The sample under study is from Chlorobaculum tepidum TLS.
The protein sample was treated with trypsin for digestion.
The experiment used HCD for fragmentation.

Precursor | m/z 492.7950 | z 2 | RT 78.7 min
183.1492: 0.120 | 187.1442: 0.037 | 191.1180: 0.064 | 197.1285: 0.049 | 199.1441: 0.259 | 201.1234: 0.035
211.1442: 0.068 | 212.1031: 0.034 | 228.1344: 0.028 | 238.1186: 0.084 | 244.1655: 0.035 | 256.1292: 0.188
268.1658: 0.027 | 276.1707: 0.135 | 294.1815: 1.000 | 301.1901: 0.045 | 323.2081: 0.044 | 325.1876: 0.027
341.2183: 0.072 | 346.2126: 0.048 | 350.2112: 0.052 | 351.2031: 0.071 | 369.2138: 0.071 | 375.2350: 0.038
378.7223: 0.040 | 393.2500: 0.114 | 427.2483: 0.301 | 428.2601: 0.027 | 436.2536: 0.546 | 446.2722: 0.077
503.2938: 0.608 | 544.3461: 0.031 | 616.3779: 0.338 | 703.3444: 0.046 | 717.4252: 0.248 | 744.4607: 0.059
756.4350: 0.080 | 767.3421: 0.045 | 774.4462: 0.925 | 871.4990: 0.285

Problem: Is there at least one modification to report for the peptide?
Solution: No, nothing to report.

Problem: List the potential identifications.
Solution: LPGTIGATVR
Reliability: secure, 99%

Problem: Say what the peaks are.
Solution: 183.1492 (a2); 201.1234 (int. TV); 211.1442 (b2); 238.1186 (int. PGT-18); 256.1292 (int. PGT); 268.1658 (b3); 341.2183 (a4); 350.2112 (y7-18^2); 351.2031 (b4-18); 369.2138 (b4); 375.2350 (y3); 378.7223 (y8-18^2); 427.2483 (y9-18^2); 428.2601 (y4-18); 436.2536 (y9^2); 446.2722 (y4); 503.2938 (y5); 616.3779 (y6); 717.4252 (y7); 756.4350 (y8-18); 774.4462 (y8); 871.4990 (y9)

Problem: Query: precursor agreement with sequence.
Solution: The error is -0.9 ppm, given a calculated m/z of 492.7955.

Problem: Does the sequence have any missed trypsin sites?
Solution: Zero.

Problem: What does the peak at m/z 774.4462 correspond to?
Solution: m/z 774.4462 is labelled y8, which refers to the last 8 residues (GTIGATVR), charge 1+.